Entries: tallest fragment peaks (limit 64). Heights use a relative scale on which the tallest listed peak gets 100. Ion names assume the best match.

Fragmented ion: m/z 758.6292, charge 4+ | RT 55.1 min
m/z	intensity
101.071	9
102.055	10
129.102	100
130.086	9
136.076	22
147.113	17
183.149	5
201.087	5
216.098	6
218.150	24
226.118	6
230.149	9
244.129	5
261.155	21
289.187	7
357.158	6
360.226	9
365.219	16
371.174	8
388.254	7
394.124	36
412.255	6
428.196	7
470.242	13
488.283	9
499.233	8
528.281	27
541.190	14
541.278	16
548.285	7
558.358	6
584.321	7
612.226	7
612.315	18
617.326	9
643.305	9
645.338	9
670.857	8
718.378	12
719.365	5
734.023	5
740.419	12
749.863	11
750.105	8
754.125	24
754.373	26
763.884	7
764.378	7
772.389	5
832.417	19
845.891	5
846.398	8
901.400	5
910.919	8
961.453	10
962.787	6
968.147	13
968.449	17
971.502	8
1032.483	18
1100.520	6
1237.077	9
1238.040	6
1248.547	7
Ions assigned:
y1 +K: 147.113
y2 +N: 261.155
y3 +V: 360.226
y4 +Q: 488.283
y5 +E: 617.326
y6 +T: 718.378
y7 +N: 832.417
y8 +E: 961.453
y9 +A: 1032.483
y11 +SE: 1248.547
y15++: 845.891
y22++: 1237.077
y26+++: 968.147
b5: 558.358
b12++: 670.857
b14++ +GE: 763.884
y1-H2O: 129.102
y1-NH3: 130.086
y2-NH3: 244.129
y16-H2O++: 901.400
b4-H2O: 412.255
precursor-NH3++++: 754.125
immonium Q: 101.071
immonium E: 102.055
precursor-NH3++++ iso1: 754.373
y15++ iso1: 846.398
Top hit: KSLTKPLAENEEGEKQSEAENTEQVNK at M+1 [90%]
Modifications: none
Calculated monoisotopic mass: 3029.4789 Da
Share of listed intensity explained: 48%
Bonds covered: 14 of 26
Protein match: Protein FAM114A2 (FAM114A2, Q9NRY5)
Protein positions: 342-368
Taxon: Homo sapiens
Precursor neutral mass: 3030.488 Da (M+1 peak)

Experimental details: Material from Homo sapiens was analysed. Experimental condition: strain: primary erythroid progenitor (CFU-E) cells; material: whole cell lysate; clinical group: healthy donor; treatment: unstimulated, growth factor deprived; method: label-free LC-MS/MS, Q Exactive. The digesting enzyme was trypsin. Fragmented using HCD.